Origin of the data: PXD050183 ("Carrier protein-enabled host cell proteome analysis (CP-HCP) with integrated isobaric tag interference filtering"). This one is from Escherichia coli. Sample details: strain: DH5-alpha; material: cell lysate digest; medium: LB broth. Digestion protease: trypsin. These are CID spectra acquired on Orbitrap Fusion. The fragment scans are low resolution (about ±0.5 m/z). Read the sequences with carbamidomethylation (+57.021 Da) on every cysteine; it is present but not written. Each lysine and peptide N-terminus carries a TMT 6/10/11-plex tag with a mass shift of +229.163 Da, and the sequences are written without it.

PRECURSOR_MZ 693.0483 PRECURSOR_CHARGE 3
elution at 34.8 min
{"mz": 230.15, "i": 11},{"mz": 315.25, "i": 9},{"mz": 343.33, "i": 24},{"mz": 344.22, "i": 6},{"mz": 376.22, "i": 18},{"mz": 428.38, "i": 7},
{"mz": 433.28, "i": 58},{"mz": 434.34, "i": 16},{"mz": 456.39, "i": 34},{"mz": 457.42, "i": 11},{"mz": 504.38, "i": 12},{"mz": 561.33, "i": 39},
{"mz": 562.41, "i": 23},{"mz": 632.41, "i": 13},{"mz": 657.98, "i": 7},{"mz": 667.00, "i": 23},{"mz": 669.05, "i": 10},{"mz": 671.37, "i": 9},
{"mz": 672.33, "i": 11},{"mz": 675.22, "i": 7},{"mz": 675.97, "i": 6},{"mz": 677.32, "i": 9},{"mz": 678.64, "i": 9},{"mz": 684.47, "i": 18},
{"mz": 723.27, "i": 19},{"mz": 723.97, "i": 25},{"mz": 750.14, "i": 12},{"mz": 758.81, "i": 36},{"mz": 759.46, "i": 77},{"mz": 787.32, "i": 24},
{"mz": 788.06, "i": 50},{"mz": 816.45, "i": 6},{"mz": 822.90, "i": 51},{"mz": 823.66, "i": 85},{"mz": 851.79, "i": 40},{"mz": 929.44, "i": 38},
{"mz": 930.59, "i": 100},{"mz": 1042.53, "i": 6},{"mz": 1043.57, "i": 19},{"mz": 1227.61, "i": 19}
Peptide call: EGSSLLGSDAGELAGAGK (high)
Modifications: only the fixed ones; Chemical formula: C82[13C]8H151N21[15N]2O32; Monoisotopic mass: 2076.1105 Da; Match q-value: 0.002; Species: Escherichia coli; Measured neutral mass: 2076.123 Da; Stretches of unproven order: E1-S3, S4-L6, G7-E12
Assigned peaks:
{"mz": 230.15, "i": 11} "?",{"mz": 315.25, "i": 9} "?",{"mz": 343.33, "i": 24} "?",{"mz": 344.22, "i": 6} "?",{"mz": 376.22, "i": 18} "y1+",{"mz": 428.38, "i": 7} "?",
{"mz": 433.28, "i": 58} "y2+",{"mz": 434.34, "i": 16} "y2+ isotope",{"mz": 456.39, "i": 34} "?",{"mz": 457.42, "i": 11} "?",{"mz": 504.38, "i": 12} "y3+",{"mz": 561.33, "i": 39} "y4+",
{"mz": 562.41, "i": 23} "?",{"mz": 632.41, "i": 13} "y5+",{"mz": 657.98, "i": 7} "b12-H2O++",{"mz": 667.00, "i": 23} "b12++",{"mz": 669.05, "i": 10} "?",{"mz": 671.37, "i": 9} "?",
{"mz": 672.33, "i": 11} "?",{"mz": 675.22, "i": 7} "?",{"mz": 675.97, "i": 6} "?",{"mz": 677.32, "i": 9} "?",{"mz": 678.64, "i": 9} "?",{"mz": 684.47, "i": 18} "?",
{"mz": 723.27, "i": 19} "b13++",{"mz": 723.97, "i": 25} "?",{"mz": 750.14, "i": 12} "b14-H2O++",{"mz": 758.81, "i": 36} "b14++",{"mz": 759.46, "i": 77} "?",{"mz": 787.32, "i": 24} "b15++",
{"mz": 788.06, "i": 50} "y15++",{"mz": 816.45, "i": 6} "b6+",{"mz": 822.90, "i": 51} "b16++",{"mz": 823.66, "i": 85} "?",{"mz": 851.79, "i": 40} "b17++",{"mz": 929.44, "i": 38} "?",
{"mz": 930.59, "i": 100} "?",{"mz": 1042.53, "i": 6} "?",{"mz": 1043.57, "i": 19} "?",{"mz": 1227.61, "i": 19} "?"